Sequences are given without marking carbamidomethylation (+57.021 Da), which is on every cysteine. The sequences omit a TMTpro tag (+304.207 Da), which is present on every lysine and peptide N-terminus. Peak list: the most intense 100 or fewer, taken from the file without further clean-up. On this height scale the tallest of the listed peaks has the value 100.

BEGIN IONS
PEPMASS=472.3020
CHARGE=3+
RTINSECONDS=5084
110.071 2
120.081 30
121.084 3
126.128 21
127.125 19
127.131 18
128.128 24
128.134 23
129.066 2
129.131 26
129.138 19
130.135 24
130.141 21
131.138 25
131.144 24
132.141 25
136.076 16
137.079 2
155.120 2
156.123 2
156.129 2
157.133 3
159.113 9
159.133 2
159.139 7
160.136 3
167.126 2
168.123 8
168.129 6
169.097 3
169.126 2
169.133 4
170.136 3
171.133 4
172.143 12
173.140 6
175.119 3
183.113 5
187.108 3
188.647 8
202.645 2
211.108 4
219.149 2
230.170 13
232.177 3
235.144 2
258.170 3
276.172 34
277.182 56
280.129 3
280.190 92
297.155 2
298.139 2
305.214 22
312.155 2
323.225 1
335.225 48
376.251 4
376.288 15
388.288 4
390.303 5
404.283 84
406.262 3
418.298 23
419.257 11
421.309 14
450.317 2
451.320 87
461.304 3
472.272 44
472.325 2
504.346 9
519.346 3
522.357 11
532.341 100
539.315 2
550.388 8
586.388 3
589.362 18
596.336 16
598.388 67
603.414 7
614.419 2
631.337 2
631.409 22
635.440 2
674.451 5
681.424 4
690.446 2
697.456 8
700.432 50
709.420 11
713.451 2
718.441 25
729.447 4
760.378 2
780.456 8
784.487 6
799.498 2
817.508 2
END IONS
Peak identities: 451.320 y1 | 598.388 y2 | 697.456 y3 | 784.487 y4 | 404.283 b1 | 532.341 b2 | 631.409 b3 | 718.441 b4 | 817.508 b5 | 700.432 b4-H2O | 799.498 b5-H2O | 376.288 a1 | 504.346 a2 | 603.414 a3 | 690.446 a4 | 159.113 int. VS-CO | 169.097 int. VS-H2O | 187.108 int. VS | 120.081 imm(F) | 305.214 cleaved tag | 126.128 reporter | 127.125 reporter | 127.131 reporter | 128.128 reporter | 128.134 reporter | 129.131 reporter | 129.138 reporter | 130.135 reporter | 130.141 reporter | 131.138 reporter | 131.144 reporter | 132.141 reporter | 121.084 imm(F) 13C
Best candidate: VQVSVFK (0.99)
Modified residues: only the fixed ones | Formula: C54[13C]14H113N11[15N]4O16 | Theoretical neutral mass: 1413.8841 Da | Error: +0.1 ppm | Bond coverage: 6 of 6 | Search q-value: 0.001 | Protein match: Argininosuccinate synthase (Ass1, P16460) | Location: 349-355 | Taxon: Mus musculus

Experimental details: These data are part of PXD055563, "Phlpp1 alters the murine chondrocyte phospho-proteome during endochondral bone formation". This one is from Mus musculus. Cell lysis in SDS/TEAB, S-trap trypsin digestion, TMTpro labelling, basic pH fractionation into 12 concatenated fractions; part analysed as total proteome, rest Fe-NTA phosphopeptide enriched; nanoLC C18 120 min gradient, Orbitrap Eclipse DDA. Conditions of this sample: material: chondrocytes; extract: total protein (unenriched); fraction: 07. The protease here was trypsin.